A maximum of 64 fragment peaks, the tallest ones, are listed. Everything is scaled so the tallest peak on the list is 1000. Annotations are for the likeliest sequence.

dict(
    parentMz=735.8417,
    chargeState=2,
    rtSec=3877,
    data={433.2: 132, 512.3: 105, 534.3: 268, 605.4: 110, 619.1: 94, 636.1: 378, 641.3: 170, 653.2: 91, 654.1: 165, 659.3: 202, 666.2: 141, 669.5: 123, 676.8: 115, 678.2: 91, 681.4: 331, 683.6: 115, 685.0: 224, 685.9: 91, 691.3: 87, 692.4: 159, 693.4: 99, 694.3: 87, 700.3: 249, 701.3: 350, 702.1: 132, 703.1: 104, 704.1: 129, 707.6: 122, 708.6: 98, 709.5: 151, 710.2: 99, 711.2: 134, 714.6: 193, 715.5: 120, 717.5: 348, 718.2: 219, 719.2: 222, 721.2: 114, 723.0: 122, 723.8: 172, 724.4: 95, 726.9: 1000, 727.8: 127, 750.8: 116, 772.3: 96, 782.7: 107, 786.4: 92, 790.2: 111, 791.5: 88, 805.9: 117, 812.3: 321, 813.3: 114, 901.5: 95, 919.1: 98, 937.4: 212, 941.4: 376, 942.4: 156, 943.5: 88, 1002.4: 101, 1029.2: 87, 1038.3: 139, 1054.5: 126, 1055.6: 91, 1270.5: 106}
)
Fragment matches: 433.2 [y3], 534.3 [y4], 681.4 [y5], 812.3 [y6], 941.4 [y7], 1054.5 [y8], 1270.5 [y10], 636.1 [y10++], 692.4 [y11++], 659.3 [b6], 937.4 [b8], 512.3 [b5-H2O], 641.3 [b6-H2O], 772.3 [b7-H2O], 726.9 [parent-H2O++], 813.3 [y6 13C], 942.4 [y7 13C], 1055.6 [y8 13C]
Sequence: SLSELEMFTEER (firm)
Calculated monoisotopic mass: 1469.6708 Da
Matched intensity: 41%
Cleavages seen: 8 of 11
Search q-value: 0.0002
Observed mass: 1469.669 Da
Order not shown by the fragments: S3-E4, E10-R12

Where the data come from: Protein cleavage by trypsin. Fragment ions were generated by CID. Expect fragment mass errors of up to 0.5 m/z.